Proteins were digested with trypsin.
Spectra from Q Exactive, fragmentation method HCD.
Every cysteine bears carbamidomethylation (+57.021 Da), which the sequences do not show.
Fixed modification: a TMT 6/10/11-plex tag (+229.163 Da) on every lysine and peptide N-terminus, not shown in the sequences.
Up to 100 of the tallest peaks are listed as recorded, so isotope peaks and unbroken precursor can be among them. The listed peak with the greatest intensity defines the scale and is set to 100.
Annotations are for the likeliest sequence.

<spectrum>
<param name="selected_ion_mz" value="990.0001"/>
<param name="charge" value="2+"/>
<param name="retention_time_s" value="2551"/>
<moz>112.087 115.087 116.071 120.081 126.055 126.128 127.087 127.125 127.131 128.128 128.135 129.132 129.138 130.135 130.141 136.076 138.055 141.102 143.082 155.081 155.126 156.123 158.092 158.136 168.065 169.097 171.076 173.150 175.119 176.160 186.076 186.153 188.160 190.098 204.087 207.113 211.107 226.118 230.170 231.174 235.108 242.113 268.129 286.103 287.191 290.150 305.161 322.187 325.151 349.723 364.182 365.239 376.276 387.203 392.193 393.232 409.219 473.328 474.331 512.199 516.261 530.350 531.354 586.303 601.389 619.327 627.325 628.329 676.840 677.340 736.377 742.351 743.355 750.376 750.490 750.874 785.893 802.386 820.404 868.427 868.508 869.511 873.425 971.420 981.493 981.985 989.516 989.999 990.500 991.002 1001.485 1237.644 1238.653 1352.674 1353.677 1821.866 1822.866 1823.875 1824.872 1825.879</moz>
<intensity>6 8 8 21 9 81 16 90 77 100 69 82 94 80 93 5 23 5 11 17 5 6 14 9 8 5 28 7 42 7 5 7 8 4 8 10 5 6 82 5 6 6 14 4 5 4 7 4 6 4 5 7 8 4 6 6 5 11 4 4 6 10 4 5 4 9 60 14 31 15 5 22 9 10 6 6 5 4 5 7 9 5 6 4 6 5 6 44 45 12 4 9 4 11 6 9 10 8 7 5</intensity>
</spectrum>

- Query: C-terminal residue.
  Arginine [R].

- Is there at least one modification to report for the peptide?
  No, none.

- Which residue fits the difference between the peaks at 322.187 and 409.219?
  The interval measures 87.032 and matches serine (S), residue mass 87.032.

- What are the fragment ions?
  * 175.119 = y1 +R
* 322.187 = y2 +F
* 409.219 = y3 +S
* 627.325 = y5 +FA
* 742.351 = y6 +D
* 971.420 = y8 +ND
* 393.232 = b1 +Y
* 750.490 = b2 +K
* 1237.644 = b6
* 619.327 = b6++
* 1352.674 = b7 +D
* 676.840 = b7++
* 750.376 = b8++ +F
* 785.893 = b9++ +A
* 158.092 = y1-NH3
* 305.161 = y2-NH3
* 392.193 = y3-NH3
* 820.404 = b10-H2O++
* 365.239 = a1
* 981.493 = precursor-NH3++
* 989.999 = precursor++
* 112.087 = Imm-R-NH3
* 120.081 = Imm-F
* 136.076 = Imm-Y
* 230.170 = cleaved tag
* 126.128 = reporter ion
* 127.125 = reporter ion
* 127.131 = reporter ion
* 128.128 = reporter ion
* 128.135 = reporter ion
* 129.132 = reporter ion
* 129.138 = reporter ion
* 130.135 = reporter ion
* 130.141 = reporter ion
* 231.174 = cleaved tag iso1
* 628.329 = y5 iso1
* 677.340 = b7++ iso1
* 743.355 = y6 iso1
* 750.874 = b8++ iso1
* 990.500 = precursor++ iso1
* 991.002 = precursor++ iso2
* 1238.653 = b6 iso1
* 1353.677 = b7 iso1

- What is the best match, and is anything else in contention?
  YKEENDDFASFR (almost certain, 99%)

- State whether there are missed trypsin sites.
  1 (after K2).

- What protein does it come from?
  Histidine-rich glycoprotein (HRG, P04196), residues 165 to 176.

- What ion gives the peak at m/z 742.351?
  You are looking at y6 at m/z 742.351, which corresponds to the last 6 residues (DFASFR), charge 1+.